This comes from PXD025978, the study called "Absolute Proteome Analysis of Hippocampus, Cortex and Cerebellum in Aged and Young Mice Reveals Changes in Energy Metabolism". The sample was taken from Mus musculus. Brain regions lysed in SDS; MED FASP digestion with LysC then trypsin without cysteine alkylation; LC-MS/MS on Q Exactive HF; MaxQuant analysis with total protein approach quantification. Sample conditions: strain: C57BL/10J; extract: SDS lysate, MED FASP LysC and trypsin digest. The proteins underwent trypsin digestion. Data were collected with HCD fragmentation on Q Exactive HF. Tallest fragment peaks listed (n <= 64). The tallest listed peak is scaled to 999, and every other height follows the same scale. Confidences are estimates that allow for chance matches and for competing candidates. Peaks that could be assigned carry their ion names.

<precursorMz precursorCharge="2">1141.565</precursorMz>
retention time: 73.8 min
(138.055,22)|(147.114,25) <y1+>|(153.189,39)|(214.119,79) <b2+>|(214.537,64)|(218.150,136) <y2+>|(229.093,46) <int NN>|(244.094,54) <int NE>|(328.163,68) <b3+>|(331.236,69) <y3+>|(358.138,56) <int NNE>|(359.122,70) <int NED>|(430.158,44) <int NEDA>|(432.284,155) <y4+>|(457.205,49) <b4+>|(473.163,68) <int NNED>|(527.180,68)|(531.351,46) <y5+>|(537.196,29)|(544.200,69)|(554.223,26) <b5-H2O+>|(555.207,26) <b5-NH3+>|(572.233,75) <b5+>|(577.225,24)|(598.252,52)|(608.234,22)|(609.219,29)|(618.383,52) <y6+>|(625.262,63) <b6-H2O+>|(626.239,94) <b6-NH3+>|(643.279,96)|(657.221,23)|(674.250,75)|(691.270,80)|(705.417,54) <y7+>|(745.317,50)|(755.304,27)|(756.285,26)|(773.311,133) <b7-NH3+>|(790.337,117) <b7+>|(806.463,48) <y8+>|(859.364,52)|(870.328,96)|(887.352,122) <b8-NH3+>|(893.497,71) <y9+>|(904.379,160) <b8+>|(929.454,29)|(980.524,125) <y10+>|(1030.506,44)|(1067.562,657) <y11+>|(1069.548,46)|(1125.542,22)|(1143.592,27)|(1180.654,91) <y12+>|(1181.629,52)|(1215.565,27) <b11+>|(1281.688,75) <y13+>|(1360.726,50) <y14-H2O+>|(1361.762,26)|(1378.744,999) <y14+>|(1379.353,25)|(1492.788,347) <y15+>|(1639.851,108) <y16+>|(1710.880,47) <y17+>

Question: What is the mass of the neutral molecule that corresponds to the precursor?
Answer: The value is 2281.115 Da, the product of (m/z − 1.00728) and 2.

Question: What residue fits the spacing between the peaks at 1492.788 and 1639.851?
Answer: Taking the difference yields 147.063, in agreement with phenylalanine (F), residue mass 147.068.

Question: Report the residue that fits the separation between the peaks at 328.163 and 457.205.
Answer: Gap: 129.042 | Match: glutamate (E) | Residue mass: 129.043

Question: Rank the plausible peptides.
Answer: VNNEDAFNPTISSSTSSVTIAK, probability 99%

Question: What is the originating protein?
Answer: Epidermal growth factor receptor substrate 15 (Eps15, P42567), residues 735 to 756.

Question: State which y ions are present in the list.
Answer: y1, y2, y3, y4, y5, y6, y7, y8, y9, y10, y11, y12, y13, y14, y15, y16 and y17.

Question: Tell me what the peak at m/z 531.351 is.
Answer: The ion at m/z 531.351 is y5+, corresponding to the last 5 residues (VTIAK), charge 1+.